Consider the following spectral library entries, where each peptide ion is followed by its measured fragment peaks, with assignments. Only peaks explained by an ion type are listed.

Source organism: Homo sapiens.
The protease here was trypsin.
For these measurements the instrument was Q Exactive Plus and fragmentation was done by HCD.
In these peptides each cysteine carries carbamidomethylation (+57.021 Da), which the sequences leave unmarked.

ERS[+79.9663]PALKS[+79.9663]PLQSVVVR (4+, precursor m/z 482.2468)
(101.071 34) "immonium Q";
(141.102 19) "internal PA-CO";
(158.092 24) "y_1-NH3";
(159.112 59) "internal SV-CO";
(169.097 10) "internal PA";
(171.149 25) "internal VV-CO";
(175.119 100) "y_1";
(183.149 23) "internal PL-CO";
(187.108 27) "internal SV";
(199.143 18) "internal VV";
(211.143 6) "internal PL";
(242.149 6) "internal LQ";
(242.185 14) "internal LK";
(257.161 30) "y_2-NH3";
(268.139 11) "b_2-H2O";
(269.123 5) "b_2-NH3";
(274.187 38) "y_2";
(286.150 12) "b_2";
(286.176 12) "internal SVV";
(315.166 4) "internal QSV";
(335.204 16) "y_6-H2O²⁺";
(355.171 30) "b_3-H3PO4";
(356.228 6) "y_3-NH3";
(373.255 76) "y_3";
(435.141 19) "b_3-H2O";
(452.224 5) "b_4-H3PO4";
(453.147 12) "b_3";
(472.325 22) "y_4";
(514.741 3) "b_9-H3PO4²⁺";
(523.263 12) "b_5-H3PO4";
(559.356 63) "y_5";
(603.224 14) "b_5-H2O";
(621.240 4) "b_5";
(636.352 18) "b_6-H3PO4";
(653.377 5) "y_11²⁺";
(670.388 18) "y_6-NH3";
(687.407 14) "y_6";
(716.307 21) "b_6-H2O";
(734.320 6) "b_6";
(764.436 15) "b_7-H3PO4";
(844.401 4) "b_7-H2O"
Probability: 0.99

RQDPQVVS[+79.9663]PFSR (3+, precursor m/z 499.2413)
(101.072 4) "immonium Q";
(112.087 9) "immonium R-NH3";
(120.081 20) "immonium F";
(129.111 3) "a_1";
(157.108 7) "y_1-H2O";
(158.092 10) "y_1-NH3";
(175.119 38) "y_1";
(226.118 10) "internal PQ";
(228.135 3) "internal QV";
(245.126 4) "y_2-NH3";
(249.127 4) "b_4²⁺";
(253.639 8) "y_4²⁺";
(262.150 7) "y_2";
(285.166 5) "b_2";
(313.154 7) "b_5²⁺";
(337.683 4) "y_6-H3PO4²⁺";
(383.167 9) "b_3-NH3";
(400.193 100) "b_3";
(409.221 15) "y_3";
(497.243 7) "b_4";
(506.273 34) "y_4";
(597.309 16) "a_5";
(625.304 52) "b_5";
(674.361 44) "y_6-H3PO4";
(696.378 14) "a_6";
(724.370 11) "b_6";
(773.430 19) "y_7-H3PO4"
Probability: 0.99

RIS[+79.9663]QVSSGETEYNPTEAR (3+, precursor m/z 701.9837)
(102.055 33) "immonium E";
(112.087 14) "immonium R-NH3";
(136.076 94) "immonium Y";
(145.061 7) "internal SG";
(157.108 9) "y_1-H2O";
(158.092 14) "y_1-NH3";
(159.076 6) "internal GE-CO";
(171.113 7) "internal PT-CO";
(175.119 36) "y_1";
(181.097 7) "internal PT-H2O";
(187.071 20) "internal GE";
(187.106 2) "internal VS";
(199.108 9) "internal PT";
(203.103 13) "internal ET-CO";
(212.102 6) "internal NP";
(213.087 17) "internal ET-H2O";
(229.130 8) "y_2-NH3";
(231.098 23) "internal ET";
(242.197 6) "a_2";
(246.156 56) "y_2";
(270.108 10) "internal GET-H2O";
(270.193 21) "b_2";
(278.114 13) "internal YN";
(287.154 12) "y_5²⁺";
(288.117 3) "internal GET";
(327.187 4) "b_6-H3PO4²⁺";
(339.213 18) "b_3-H3PO4";
(357.188 2) "y_3-H2O";
(375.197 6) "y_3";
(389.146 2) "internal EYN-H2O";
(407.155 3) "internal EYN";
(458.237 3) "y_4-H2O";
(467.271 32) "b_4-H3PO4";
(476.245 16) "y_4";
(555.287 7) "y_5-H2O";
(556.274 13) "y_5-NH3";
(565.248 3) "b_4";
(566.341 16) "b_5-H3PO4";
(573.299 100) "y_5";
(653.370 9) "b_6-H3PO4";
(664.317 14) "b_5";
(670.314 10) "y_6-NH3";
(687.340 38) "y_6";
(733.339 11) "b_6-H2O";
(740.400 2) "b_7-H3PO4";
(797.426 15) "b_8-H3PO4";
(850.405 45) "y_7";
(926.472 19) "b_9-H3PO4";
(979.443 11) "y_8";
(1024.444 6) "b_9";
(1027.518 3) "b_10-H3PO4";
(1156.552 7) "b_11-H3PO4"
Probability: 0.99